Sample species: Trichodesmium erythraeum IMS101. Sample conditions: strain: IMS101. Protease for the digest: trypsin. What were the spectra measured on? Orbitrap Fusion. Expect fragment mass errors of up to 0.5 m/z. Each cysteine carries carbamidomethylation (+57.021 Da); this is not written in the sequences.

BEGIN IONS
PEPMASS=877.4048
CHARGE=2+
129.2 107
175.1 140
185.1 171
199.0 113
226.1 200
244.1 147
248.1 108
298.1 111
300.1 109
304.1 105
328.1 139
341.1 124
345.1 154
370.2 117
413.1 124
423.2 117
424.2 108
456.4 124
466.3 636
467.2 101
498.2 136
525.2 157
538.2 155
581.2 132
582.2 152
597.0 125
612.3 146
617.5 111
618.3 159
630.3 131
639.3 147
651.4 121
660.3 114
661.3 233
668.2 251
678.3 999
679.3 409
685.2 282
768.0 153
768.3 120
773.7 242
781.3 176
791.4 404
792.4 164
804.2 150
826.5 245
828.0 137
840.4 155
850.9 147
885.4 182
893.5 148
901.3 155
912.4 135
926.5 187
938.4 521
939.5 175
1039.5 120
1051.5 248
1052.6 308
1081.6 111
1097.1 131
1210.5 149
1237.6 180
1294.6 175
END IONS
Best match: ENDTNELFIPDYQR
Certainty: almost certain
Alternative assignments: -
Modified residues: none; Precursor error: -0.3 ppm; Matched intensity: 41%; Precursor neutral mass: 1752.795 Da; Residues whose order the peaks leave open: E1-N2, D3-T4, N5-E6, Y12-Q13
Fragment ions:
175.1 → y1
466.3 → y3
581.2 → y4
678.3 → y5
791.4 → y6
938.4 → y7
1051.5 → y8
1294.6 → y10
244.1 → b2
660.3 → y5-H2O
226.1 → b2-H2O
341.1 → b3-H2O
685.2 → b6-H2O
467.2 → y3 M+1
679.3 → y5 M+1
792.4 → y6 M+1
939.5 → y7 M+1